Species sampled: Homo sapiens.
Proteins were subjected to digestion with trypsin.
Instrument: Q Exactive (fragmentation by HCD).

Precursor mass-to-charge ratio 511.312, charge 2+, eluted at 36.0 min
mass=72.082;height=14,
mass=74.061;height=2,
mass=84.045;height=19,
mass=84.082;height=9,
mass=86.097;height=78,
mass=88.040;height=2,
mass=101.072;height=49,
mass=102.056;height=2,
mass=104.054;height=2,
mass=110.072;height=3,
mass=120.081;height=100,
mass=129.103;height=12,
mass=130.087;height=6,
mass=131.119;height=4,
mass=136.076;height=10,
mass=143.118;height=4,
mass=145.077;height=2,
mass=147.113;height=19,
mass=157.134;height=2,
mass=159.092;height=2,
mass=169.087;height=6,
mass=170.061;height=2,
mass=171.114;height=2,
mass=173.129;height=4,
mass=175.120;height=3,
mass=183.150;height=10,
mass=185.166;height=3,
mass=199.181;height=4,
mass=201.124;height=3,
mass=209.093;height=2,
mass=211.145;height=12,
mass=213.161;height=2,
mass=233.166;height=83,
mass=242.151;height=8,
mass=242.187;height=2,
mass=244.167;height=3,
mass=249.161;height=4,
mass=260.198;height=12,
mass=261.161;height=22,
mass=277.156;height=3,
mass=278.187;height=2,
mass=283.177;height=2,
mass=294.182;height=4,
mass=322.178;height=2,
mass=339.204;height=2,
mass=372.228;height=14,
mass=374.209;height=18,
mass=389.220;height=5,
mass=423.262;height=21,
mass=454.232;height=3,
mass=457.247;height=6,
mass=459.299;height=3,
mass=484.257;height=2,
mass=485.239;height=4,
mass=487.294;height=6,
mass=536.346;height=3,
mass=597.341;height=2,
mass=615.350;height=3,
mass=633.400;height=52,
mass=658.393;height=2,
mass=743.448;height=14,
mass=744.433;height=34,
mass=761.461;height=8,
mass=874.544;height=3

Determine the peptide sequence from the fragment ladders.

Neutral precursor mass: 1020.609 Da, from m/z 511.312 at charge 2+.

y series, reading in from the C-terminus, initial value water plus a proton (19.018):
y1 147.113: +128.095 = K
y2 260.198: +113.085 = L/I
y3 423.262: +163.064 = Y
y4 536.346: +113.084 = L/I
y5 633.400: +97.054 = P
y6 761.461: +128.061 = Q
y7 874.544: +113.083 = L/I
Mass difference, last y ion to MH+: 147.07 = F

b ions, from the N-terminus, starting at a proton (1.007):
b2 261.161: +260.154 = a gap that fits F + L/I (order open)
b3 389.220: +128.059 = Q

Match: FLQPIYLK, calculated mass 1020.601 Da. These steps cannot tell L from I.

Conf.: high
Interpreted peaks: 147.113 y1+ | 260.198 y2+ | 423.262 y3+ | 536.346 y4+ | 633.400 y5+ | 761.461 y6+ | 874.544 y7+ | 261.161 b2+ | 389.220 b3+ | 129.103 y1-H2O+ | 130.087 y1-NH3+ | 242.187 y2-H2O+ | 744.433 y6-NH3+ | 233.166 a2+ | 183.150 internal PI-CO | 211.145 internal PI | 242.151 internal LQ | 249.161 internal IY-CO | 277.156 internal IY | 339.204 internal LQP | 374.209 internal PIY | 487.294 internal PIYL | 84.045 immonium Q-NH3 | 84.082 immonium K-NH3 | 86.097 immonium L/I | 101.072 immonium Q | 120.081 immonium F | 136.076 immonium Y